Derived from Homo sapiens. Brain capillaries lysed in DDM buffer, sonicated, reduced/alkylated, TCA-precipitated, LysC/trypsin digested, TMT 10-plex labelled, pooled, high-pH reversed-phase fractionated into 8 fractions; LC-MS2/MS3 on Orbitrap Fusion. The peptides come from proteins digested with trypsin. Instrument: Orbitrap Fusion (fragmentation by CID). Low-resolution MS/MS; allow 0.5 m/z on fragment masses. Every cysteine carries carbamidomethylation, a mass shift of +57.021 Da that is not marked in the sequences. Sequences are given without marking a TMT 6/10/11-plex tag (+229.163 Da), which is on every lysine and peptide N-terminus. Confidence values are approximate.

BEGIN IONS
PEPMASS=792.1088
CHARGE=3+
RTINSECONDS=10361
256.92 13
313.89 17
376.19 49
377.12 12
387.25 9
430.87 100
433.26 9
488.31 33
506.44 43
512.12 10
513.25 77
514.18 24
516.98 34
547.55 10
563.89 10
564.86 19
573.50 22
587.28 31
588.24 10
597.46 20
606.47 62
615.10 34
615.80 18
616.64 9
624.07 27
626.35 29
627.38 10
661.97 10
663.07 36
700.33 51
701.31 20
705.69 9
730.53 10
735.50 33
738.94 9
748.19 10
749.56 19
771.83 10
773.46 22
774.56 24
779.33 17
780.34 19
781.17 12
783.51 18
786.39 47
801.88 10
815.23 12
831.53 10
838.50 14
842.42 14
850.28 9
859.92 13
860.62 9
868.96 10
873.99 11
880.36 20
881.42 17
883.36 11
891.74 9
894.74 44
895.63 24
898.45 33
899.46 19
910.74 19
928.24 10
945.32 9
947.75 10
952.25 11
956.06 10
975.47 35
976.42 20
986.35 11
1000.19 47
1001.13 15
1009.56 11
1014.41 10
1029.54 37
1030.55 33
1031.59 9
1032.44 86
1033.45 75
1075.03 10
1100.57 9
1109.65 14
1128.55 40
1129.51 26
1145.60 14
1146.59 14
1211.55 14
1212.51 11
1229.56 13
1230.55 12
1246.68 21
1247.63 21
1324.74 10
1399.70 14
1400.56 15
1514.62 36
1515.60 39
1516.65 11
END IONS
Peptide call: IEDLPTMVTLGN(+0.98)SFLHK, probability 99%
Mods: deamidation on N12; Calculated mass: 2373.3020 Da; Cleavages seen: 13 of 16; Protein: von Willebrand factor (VWF, P04275); Location: 1854-1870; Order not shown by the fragments: I1-E2, L4-T6
Ion assignments: 430.87 y5 2+ | 1032.44 y7 | 513.25 y2 | 606.47 b9-H2O 2+ | 700.33 b4 or b11 2+ | 376.19 y1 | 786.39 precursor-H2O 3+ | 1000.19 b16 2+ | 894.74 y14 2+ | 1128.55 b8 | 1515.60 b12 M+1 | 1029.54 b7 | 1514.62 b12 | 663.07 b10-H2O 2+ | 975.47 y6 | 516.98 y7 2+ | 898.45 b6 | 488.31 y6 2+ | 587.28 b3 | 626.35 y3 | 624.07 y9 2+ | 1129.51 b8 M+1 | 514.18 y2 M+1 | 573.50 y8 2+ | 773.46 y4 | 1246.68 y9 | 976.42 y6 M+1 | 899.46 b6 M+1 | 313.89 y3 2+ | 1145.60 y8 | 842.42 y5-H2O | 1399.70 b11 | 1211.55 b9-H2O | 1229.56 b9 | 377.12 y1 M+1 | 1230.55 b9 M+1 | 952.25 y15 2+ | 1212.51 b9-H2O M+1 | 627.38 y3 M+1 | 588.24 b3 M+1 | 801.88 b13 2+ | 738.94 y11 2+ | 387.25 y4 2+